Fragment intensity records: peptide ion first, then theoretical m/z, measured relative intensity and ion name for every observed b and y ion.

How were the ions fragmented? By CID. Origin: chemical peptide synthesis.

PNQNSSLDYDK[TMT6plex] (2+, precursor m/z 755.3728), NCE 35
340.162 14 b3+
376.276 59 y1+
454.204 9 b4+
491.303 41 y2+
528.774 1 y7++
541.237 10 b5+
628.269 6 b6+
649.825 12 y9++
654.366 100 y3+
706.846 18 y10++
741.353 5 b7+
769.393 83 y4+
856.380 38 b8+
882.477 43 y5+
969.509 55 y6+
1019.443 6 b9+
1056.541 41 y7+
1134.470 22 b10+
1170.584 30 y8+
1298.643 10 y9+

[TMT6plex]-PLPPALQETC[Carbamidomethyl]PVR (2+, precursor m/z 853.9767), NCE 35
327.223 2 b1+
371.240 2 y3+
440.307 48 b2+
531.271 3 y4+
537.360 2 b3+
585.800 2 y10++
632.318 14 y5+
634.413 15 b4+
705.450 5 b5+
761.361 3 y6+
818.534 6 b6+
889.420 4 y7+
946.592 3 b7+
1002.504 4 y8+
1073.541 4 y9+
1075.635 10 b8+
1170.594 12 y10+
1176.683 4 b9+
1267.646 100 y11+
1336.713 4 b10+
1380.730 4 y12+
1532.834 3 b12+

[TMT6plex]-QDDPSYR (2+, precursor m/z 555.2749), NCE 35
175.119 1 y1+
358.229 1 b1+
473.256 9 b2+
522.267 100 y4+
588.283 96 b3+
637.294 5 y5+
772.367 1 b5+
935.431 2 b6+

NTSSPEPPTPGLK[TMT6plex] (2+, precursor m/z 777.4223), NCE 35
303.130 2 b3+
376.276 7 y1+
390.162 4 b4+
469.797 100 y7++
487.215 1 b5+
489.360 1 y2+
546.381 2 y3+
582.845 52 y9++
616.257 12 b6+
626.361 19 y10++
643.434 41 y4+
669.877 7 y11++
713.310 3 b7+
720.401 3 y12++
744.482 5 y5+
841.534 6 y6+
911.411 15 b9+
938.587 68 y7+
1065.485 1 b11+
1067.630 2 y8+
1164.683 20 y9+
1178.569 4 b12+
1251.715 4 y10+

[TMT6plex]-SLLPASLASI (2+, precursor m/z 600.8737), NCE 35
219.134 33 y2+
543.370 100 b3+
658.377 67 y7+
711.460 17 b5+
798.492 33 b6+
911.576 50 b7+
982.613 67 b8+

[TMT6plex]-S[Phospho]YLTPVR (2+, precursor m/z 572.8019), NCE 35
175.119 23 y1+
274.187 1 y2+
371.240 100 y3+
397.169 28 b1+
472.288 97 y4+
560.232 3 b2+
585.372 15 y5+
673.316 70 b3+
748.435 53 y6+
774.364 7 b4+
871.416 16 b5+
970.485 20 b6+

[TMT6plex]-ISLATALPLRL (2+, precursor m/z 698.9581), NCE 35
288.203 3 y2+
343.254 43 b1+
401.287 1 y3+
430.286 33 b2+
498.340 38 y4+
527.835 2 y10++
543.370 33 b3+
611.424 23 y5+
614.407 38 b4+
633.411 96 b10++
682.461 19 y6+
715.455 22 b5+
783.509 34 y7+
786.492 67 b6+
854.546 48 y8+
899.576 100 b7+
967.630 22 y9+
1054.662 100 y10+
1109.713 6 b9+

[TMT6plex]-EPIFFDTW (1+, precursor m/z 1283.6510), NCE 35
359.213 2 b1+
456.266 3 b2+
568.240 1 y4+
569.350 11 b3+
715.309 2 y5+
716.418 20 b4+
863.486 17 b5+
925.445 19 y7+
978.513 100 b6+
1079.561 25 b7+

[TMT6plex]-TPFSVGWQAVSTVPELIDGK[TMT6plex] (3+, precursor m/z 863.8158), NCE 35
376.276 4 y1+
433.297 7 y2+
500.797 7 y7++
548.324 9 y3+
575.339 2 b3+
661.408 7 y4+
662.371 2 b4+
729.424 4 y12++
761.440 4 b5+
774.492 2 y5+
818.461 4 b6+
1000.588 100 y7+
1004.540 2 b7+
1099.656 5 y8+
1287.736 2 y10+
1302.704 4 b10+
1589.853 7 b13+

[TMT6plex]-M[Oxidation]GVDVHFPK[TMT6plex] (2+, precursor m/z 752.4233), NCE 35
376.276 22 y1+
377.206 9 b1+
442.729 2 b6++
473.328 100 y2+
486.279 2 y6++
533.295 7 b3+
535.813 1 y7++
564.789 2 b8++
620.397 30 y3+
648.322 50 b4+
757.456 7 y4+
856.524 52 y5+
884.450 29 b6+
971.551 6 y6+
1031.518 46 b7+
1070.620 1 y7+
1127.641 16 y8+
1128.571 9 b8+